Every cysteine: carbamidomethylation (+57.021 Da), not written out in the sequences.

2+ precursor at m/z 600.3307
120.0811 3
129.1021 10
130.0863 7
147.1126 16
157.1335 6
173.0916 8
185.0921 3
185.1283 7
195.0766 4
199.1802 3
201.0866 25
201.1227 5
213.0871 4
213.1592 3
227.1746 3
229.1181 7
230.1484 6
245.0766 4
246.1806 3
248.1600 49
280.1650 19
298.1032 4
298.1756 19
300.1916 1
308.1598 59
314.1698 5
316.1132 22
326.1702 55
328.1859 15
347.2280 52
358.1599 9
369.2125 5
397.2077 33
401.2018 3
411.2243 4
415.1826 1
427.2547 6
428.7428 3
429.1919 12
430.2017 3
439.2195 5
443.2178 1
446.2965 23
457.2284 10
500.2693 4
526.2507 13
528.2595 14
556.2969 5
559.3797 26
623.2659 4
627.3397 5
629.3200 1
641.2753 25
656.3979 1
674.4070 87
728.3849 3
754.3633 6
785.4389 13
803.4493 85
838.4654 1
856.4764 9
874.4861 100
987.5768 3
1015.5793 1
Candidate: [-17.0265]-QTIAEDLVVTK
Reliability: confident, 99%
Close rivals: nothing close
PTMs: cyclisation to pyroglutamate on the N-terminus | Calculated monoisotopic mass: 1198.6445 Da | Precursor error: +1.9 ppm | Matched intensity: 90% | Backbone bonds with an ion: 9 of 10 | Taxon: Homo sapiens | Neutral mass: 1198.647 Da
Explained peaks:
y8	874.49
y6	674.41
y7	803.45
b3-18	308.16
b3	326.17
y3	347.23
y2	248.16
b4	397.21
y5	559.38
int(AE)	201.09
b6	641.28
y4	446.30
int(AED)	316.11
a3	298.18
y1	147.11
int(DLV)	328.19
y7-18	785.44
b5	526.25
int(EDLV)	457.23
y1-18	129.10
int(EDL)	358.16
y8-18	856.48
int(AE-28)	173.09
int(IA)	185.13
int(DL)	229.12
y1-17	130.09
y2-18	230.15
b7	754.36
int(IA-28)	157.13
int(DLVV)	427.25
a4	369.21
int(VT)	201.12
int(IAE)	314.17
b2-18	195.08
b2	213.09
int(AED-18)	298.10
int(ED)	245.08
b6-18	623.27
y9	987.58
int(LV)	213.16
y8-18(2+)	428.74
a2	185.09
int(VVT)	300.19
y6-18	656.40

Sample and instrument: Derived from Homo sapiens. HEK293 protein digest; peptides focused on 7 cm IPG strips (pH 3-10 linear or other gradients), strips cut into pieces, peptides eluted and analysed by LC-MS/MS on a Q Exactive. Conditions of this sample: run type: fraction series; strain: HEK293; material: cells; fraction: 08. Fragmentation by HCD.